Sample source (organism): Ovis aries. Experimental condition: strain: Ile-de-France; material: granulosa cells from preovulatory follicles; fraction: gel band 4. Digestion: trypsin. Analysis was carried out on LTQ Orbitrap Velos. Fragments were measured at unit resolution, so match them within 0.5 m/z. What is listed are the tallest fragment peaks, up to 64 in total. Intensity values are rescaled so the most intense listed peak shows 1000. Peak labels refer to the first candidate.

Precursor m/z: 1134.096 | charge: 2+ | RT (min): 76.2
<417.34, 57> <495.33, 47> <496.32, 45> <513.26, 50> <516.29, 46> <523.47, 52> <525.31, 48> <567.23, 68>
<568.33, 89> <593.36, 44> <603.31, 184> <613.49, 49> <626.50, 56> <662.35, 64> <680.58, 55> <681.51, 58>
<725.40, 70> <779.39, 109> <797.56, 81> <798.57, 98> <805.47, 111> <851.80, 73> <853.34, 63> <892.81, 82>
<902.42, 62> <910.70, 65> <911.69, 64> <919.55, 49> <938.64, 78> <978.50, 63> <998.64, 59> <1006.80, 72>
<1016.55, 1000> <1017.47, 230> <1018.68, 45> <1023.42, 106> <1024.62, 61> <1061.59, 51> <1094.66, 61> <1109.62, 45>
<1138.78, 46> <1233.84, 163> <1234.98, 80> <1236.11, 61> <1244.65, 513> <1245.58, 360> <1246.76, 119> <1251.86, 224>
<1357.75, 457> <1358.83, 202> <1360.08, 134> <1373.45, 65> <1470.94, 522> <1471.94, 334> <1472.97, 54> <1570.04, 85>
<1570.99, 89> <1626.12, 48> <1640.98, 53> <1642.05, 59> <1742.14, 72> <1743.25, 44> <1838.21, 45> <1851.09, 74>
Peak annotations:
417.34  y_4
603.31  y_6
805.47  y_8
919.55  y_9
1016.55  y_10
1244.65  y_12
1357.75  y_13
1470.94  y_14
1570.04  y_15
1640.98  y_16
1742.14  y_17
797.56  b_9
910.70  b_10
1138.78  b_12
1251.86  b_13
1851.09  b_19
902.42  y_9-NH3
998.64  y_10-H2O
680.58  b_8-H2O
681.51  b_8-NH3
779.39  b_9-H2O
1006.80  b_11-NH3
1233.84  b_13-H2O
1017.47  y_10+i
1234.98  b_13-H2O+i
1245.58  y_12+i
1358.83  y_13+i
1471.94  y_14+i
1570.99  y_15+i
1642.05  y_16+i
1743.25  y_17+i
Ranking:
#1 LVGQGATAVLLDLPNSDGEAQAK | 0.99
Molecular formula: C97H163N27O35
Monoisotopic mass: 2266.1805 Da